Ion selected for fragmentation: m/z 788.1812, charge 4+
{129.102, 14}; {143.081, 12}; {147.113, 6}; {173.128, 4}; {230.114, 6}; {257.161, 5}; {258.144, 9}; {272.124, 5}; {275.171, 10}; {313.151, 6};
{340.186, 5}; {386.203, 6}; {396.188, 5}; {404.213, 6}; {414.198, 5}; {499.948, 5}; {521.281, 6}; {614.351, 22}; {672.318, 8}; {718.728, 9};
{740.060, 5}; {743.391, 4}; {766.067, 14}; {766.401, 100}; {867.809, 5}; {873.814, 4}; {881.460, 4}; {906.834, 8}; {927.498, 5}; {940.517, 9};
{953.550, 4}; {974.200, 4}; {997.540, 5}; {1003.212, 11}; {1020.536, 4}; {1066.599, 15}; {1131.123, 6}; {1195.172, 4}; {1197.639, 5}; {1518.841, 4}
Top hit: (carb)-VSTTVETKEPEKEIRPALELLEPIEQK
Conf.: confident
Elemental formula: C138H233N35O48 | Monoisotopic mass: 3148.6867 Da | Error: +2.8 ppm | Matched intensity: 50% | Bonds covered: 14 of 26 | Protein match: Rab GDP dissociation inhibitor beta (GDI2, P50395)
Annotated peaks:
ion	m/z
y1-18	129.10
b1	143.08
y1	147.11
b2	230.11
y2-18	257.16
y2-17	258.14
y2	275.17
b3-18	313.15
internal LEP	340.19
y3-18	386.20
y3	404.21
b4-18	414.20
y5	614.35
y6	743.39
y22^3+	873.81
y23^3+	906.83
y24^3+	940.52
y16^2+	953.55
y25^3+	974.20
y26^3+	1003.21
y18^2+	1066.60
y19^2+	1131.12
y20^2+	1195.17
y13-17	1518.84

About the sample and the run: The analysed material came from Homo sapiens. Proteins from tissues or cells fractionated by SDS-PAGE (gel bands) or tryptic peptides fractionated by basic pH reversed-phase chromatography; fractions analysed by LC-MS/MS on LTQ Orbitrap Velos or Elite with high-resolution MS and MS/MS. Sample conditions: clinical group: histologically normal; time: adult; material: natural killer cells; extract: basic reversed-phase peptide fractionation; method: basic reversed-phase fractionation, LTQ Orbitrap Elite; fraction: 11. The data were collected using HCD fragmentation.